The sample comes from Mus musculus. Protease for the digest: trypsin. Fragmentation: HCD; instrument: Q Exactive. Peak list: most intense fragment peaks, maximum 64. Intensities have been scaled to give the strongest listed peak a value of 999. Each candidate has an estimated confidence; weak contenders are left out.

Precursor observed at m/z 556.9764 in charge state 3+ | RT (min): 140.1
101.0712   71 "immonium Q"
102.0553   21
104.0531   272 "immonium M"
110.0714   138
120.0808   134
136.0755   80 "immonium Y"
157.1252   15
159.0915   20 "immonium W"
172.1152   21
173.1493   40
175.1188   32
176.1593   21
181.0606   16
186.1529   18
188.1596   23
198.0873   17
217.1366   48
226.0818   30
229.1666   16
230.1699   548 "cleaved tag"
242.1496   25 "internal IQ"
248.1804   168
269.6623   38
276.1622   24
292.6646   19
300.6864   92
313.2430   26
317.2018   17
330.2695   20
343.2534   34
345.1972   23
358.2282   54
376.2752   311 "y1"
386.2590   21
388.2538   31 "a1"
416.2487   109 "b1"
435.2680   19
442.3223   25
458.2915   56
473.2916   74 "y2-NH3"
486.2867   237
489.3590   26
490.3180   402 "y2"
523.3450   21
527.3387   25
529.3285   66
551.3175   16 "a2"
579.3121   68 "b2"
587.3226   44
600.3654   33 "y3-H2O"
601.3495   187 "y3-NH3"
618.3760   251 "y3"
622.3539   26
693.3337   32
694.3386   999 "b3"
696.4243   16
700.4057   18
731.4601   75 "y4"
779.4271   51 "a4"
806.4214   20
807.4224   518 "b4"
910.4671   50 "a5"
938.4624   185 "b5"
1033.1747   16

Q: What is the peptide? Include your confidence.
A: (tmt)-WYDLMIQNK(tmt) - confident, 99%